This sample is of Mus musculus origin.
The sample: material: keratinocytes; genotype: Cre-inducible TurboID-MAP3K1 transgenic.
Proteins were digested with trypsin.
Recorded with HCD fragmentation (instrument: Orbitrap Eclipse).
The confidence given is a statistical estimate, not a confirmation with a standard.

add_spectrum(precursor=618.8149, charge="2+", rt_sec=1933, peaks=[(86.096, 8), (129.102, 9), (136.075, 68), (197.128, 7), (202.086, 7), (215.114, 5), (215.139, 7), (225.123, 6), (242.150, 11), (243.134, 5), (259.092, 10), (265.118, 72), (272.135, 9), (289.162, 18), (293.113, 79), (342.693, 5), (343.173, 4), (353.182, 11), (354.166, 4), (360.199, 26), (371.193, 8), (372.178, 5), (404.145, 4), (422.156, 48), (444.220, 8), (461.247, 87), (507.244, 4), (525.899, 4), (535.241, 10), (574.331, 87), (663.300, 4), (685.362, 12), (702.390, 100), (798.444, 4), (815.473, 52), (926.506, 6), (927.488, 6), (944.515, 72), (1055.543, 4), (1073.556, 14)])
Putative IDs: no peptide assigned
Observed mass: 1235.615 Da